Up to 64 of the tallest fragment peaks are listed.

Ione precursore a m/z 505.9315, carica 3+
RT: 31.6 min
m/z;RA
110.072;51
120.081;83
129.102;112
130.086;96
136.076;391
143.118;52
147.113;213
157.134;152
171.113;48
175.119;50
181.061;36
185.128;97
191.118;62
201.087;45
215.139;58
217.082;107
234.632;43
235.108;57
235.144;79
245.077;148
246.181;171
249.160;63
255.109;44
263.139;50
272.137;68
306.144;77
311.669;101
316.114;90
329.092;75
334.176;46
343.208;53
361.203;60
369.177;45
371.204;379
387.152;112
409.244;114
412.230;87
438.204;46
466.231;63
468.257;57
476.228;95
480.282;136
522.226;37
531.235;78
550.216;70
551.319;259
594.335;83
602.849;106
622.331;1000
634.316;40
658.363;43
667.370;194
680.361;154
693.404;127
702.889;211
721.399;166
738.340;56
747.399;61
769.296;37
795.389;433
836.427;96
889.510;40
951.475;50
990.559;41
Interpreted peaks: {"622.331": "b6", "795.389": "y7", "136.076": "Imm-Y", "371.204": "b3", "551.319": "y5", "147.113": "y1", "246.181": "y2", "721.399": "b7", "680.361": "y6", "245.077": "DE internal", "480.282": "y4", "693.404": "a7", "409.244": "y3", "387.152": "DEAA internal", "129.102": "y1-H2O", "217.082": "DE-CO internal", "311.669": "b6²⁺", "130.086": "y1-NH3", "836.427": "b8", "316.114": "DEA internal", "594.335": "a6", "235.144": "YV-CO internal", "306.144": "AAY internal", "272.137": "b2", "466.231": "PPGVD internal", "361.203": "b7²⁺", "468.257": "b4", "235.108": "AY internal", "343.208": "a3", "951.475": "y9", "263.139": "YV internal", "334.176": "AYV internal", "201.087": "EA internal", "369.177": "PGVD internal", "255.109": "b2-NH3", "234.632": "b4²⁺"}
Candidates:
1. DRVPPGVDEAAYVK: 0.99
Elemental formula: C67H106N18O22; Theoretical neutral mass: 1514.7729 Da; Precursor mass error: -0.2 ppm; Explained intensity: 72%; Cleavages seen: 12 of 13; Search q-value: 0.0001; Protein: Aconitate hydratase B (acnB, P74582); Location: 51-64; Protein's organism: Synechocystis sp.; Residues the ladder does not order: D1-R2

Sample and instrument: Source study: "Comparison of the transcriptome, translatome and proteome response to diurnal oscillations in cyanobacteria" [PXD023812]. Organism of origin: Synechocystis sp. PCC 6803 substr. GT-I. Sample details: strain: PCC 6803 substrain GT-I; material: cells; medium: BG-11; setting: turbidostat photobioreactor, artificial day-night light regime, 7% CO2. Proteolytic enzyme: trypsin. Fragmentation by HCD; spectra measured on Q Exactive HF.